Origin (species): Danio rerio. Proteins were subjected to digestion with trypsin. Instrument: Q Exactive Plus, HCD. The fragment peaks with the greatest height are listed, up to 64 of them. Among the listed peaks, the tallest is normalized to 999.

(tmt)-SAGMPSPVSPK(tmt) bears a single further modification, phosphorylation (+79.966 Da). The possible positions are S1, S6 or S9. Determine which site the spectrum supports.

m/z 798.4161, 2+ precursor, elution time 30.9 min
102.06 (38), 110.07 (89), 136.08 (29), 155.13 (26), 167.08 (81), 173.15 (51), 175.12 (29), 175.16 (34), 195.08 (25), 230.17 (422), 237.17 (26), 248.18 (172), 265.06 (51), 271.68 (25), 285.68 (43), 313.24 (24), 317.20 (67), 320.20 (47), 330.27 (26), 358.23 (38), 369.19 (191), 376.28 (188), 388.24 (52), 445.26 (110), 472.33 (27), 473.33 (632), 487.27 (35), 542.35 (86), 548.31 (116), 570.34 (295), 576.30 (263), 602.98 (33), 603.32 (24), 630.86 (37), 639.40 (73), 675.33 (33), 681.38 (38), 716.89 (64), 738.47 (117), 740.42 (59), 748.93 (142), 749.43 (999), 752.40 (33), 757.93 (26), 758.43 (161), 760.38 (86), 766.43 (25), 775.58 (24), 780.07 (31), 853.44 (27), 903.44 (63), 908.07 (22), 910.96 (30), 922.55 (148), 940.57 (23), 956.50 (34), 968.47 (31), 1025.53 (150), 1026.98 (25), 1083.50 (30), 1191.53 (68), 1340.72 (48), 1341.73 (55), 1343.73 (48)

Checked against b(6) at 760.38 and b(8) at 956.50: S9 fits, no fit for S6. With the modification on S9 there is a fit to b(3) at 445.26, b(4) at 576.30 and b(6) at 760.38; with it on S1 there is not. The residue carrying it is S9: (tmt)-SAGMPSPVS(ph)PK(tmt).

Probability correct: 98%
Explained peaks: {"cleaved tag": 230.17, "int S(ph)P": 265.06, "b(1)": 317.20, "y(1)": 376.28, "b(2)": 388.24, "b(3)": 445.26, "y(2)": 473.33, "y(3)-H3PO4": 542.35, "a(4)": 548.31, "b(4)": 576.30, "y(5)-H3PO4": 738.47, "precursor-H3PO4²⁺": 749.43, "b(6)": 760.38, "y(7)-H3PO4": 922.55, "b(8)": 956.50, "b(9)-H3PO4": 1025.53}